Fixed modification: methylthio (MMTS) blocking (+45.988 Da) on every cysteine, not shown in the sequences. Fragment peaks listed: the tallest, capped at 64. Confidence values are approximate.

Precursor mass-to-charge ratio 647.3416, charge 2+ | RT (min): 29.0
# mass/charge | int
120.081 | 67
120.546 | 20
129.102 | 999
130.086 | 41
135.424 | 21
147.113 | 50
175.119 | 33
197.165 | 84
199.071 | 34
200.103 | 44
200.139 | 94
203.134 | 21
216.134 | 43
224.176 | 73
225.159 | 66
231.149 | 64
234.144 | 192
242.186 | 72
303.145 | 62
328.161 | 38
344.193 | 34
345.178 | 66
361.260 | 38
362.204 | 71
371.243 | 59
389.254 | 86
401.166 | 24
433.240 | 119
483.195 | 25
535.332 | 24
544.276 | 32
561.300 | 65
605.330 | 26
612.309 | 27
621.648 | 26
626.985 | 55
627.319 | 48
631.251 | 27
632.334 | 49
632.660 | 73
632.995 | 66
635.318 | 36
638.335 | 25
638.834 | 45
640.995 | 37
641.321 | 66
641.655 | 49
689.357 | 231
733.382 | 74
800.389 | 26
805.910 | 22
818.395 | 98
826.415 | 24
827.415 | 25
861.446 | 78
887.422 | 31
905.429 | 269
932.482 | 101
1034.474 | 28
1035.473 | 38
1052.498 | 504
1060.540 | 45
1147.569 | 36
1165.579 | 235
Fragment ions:
- y1, 147.113
- y2, 234.144
- y3, 362.204
- y4, 433.240
- y5, 561.300
- y6, 632.334
- y7, 689.357
- y7++, 345.178
- y8, 818.395
- y9, 905.429
- y10, 1052.498
- y11, 1165.579
- b2, 242.186
- b3, 389.254
- b5, 605.330
- b7, 733.382
- b8, 861.446
- b9, 932.482
- b10, 1060.540
- b11, 1147.569
- y1-H2O, 129.102
- y1-NH3, 130.086
- y2-H2O, 216.134
- y3-H2O, 344.193
- y5-NH3, 544.276
- y8-H2O, 800.389
- y9-H2O, 887.422
- y10-NH3, 1035.473
- b2-H2O, 224.176
- b2-NH3, 225.159
- b3-H2O, 371.243
- a3, 361.260
- parent-H2O++, 638.335
- parent-NH3++, 638.834
- int(AQ), 200.103
- int(QAQ), 328.161
- F immonium, 120.081
Proposed peptide: KLFSEGAQAQSK
P(correct): 0.99
Modifications: none | Molecular formula: C56H92N16O19 | Share of listed intensity explained: 79% | Backbone bonds with an ion: 11 of 11 | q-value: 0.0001

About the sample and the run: The sample derives from Marchantia polymorpha. Proteins were subjected to digestion with trypsin. Instrument = Orbitrap Exploris 480; fragmentation = HCD.